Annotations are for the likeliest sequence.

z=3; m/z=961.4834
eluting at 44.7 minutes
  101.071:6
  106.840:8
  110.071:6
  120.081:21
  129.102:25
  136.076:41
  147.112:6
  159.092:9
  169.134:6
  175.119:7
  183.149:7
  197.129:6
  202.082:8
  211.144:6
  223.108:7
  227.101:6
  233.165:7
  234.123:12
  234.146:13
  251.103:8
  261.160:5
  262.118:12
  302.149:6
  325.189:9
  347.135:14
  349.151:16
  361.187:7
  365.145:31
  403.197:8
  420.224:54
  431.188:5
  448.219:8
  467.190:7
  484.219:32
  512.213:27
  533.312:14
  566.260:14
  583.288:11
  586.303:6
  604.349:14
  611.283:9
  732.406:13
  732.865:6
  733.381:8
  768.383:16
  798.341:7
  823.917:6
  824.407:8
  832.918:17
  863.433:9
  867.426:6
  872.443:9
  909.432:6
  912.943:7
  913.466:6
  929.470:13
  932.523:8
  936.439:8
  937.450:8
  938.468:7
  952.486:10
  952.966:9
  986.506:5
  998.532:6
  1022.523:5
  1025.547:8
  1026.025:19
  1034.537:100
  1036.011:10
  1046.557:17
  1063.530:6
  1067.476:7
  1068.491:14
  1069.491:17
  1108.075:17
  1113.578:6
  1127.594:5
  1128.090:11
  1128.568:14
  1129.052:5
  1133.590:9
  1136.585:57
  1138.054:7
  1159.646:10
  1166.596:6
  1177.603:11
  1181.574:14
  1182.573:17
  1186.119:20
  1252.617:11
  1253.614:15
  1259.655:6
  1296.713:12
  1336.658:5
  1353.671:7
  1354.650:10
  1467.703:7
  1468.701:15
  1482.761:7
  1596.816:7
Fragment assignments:
* 147.112 = y1 +K
* 234.146 = y2 +S
* 420.224 = y3 +W
* 533.312 = y4 +I
* 604.349 = y5 +A
* 732.406 = y6 +Q
* 932.523 = y8 +TV
* 1046.557 = y9 +N
* 1159.646 = y10 +I
* 1296.713 = y11 +H
* 1482.761 = y13 +GE
* 1596.816 = y14 +N
* 872.443 = y15 2+ +F
* 929.470 = y16 2+ +N
* 1034.537 = y18 2+ +PL
* 1108.075 = y19 2+ +F
* 1136.585 = y20 2+ +G
* 1186.119 = y21 2+ +V
* 1259.655 = y22 2+ +F
* 251.103 = b2 +YS
* 365.145 = b3 +N
* 512.213 = b4 +F
* 611.283 = b5 +V
* 129.102 = y1-H2O
* 403.197 = y3-NH3
* 733.381 = y13-NH3 2+
* 863.433 = y15-H2O 2+
* 1025.547 = y18-H2O 2+
* 1026.025 = y18-NH3 2+
* 1127.594 = y20-H2O 2+
* 1177.603 = y21-NH3 2+
* 347.135 = b3-H2O
* 798.341 = b7-NH3
* 223.108 = a2
* 484.219 = a4
* 583.288 = a5
* 183.149 = int(PL-CO)
* 202.082 = int(SN)
* 211.144 = int(PL)
* 234.123 = int(NF-CO)
* 262.118 = int(NF)
* 302.149 = int(GFP)
* 325.189 = int(PLN)
* 349.151 = int(SNF)
* 361.187 = int(NFV)
* 448.219 = int(SNFV)
* 586.303 = int(PLNFN)
* 101.071 = imm Q
* 110.071 = imm H
* 120.081 = imm F
* 136.076 = imm Y
* 159.092 = imm W
* 1128.090 = y20-H2O 2+ isotope
Interpretation: YSNFVGFPLNFNGEHINTVQAIWSK (tentative, 50%); else YSNFVGFPINFNGEHINTVQAIWSK (tentative, 50%)
The I/L forms fit the peaks equally well.

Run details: Sample species: Akkermansia muciniphila ATCC BAA-835. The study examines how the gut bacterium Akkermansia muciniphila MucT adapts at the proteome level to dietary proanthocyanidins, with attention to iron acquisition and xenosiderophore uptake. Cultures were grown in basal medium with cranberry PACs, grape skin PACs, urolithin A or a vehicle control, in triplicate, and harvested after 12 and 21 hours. The sample: strain: MucT (ATCC BAA-835); material: cells; medium: basal medium; treatment: vehicle control; time: 21 h. Digestion protease: trypsin. Fragmentation: HCD; instrument: Orbitrap Exploris 480.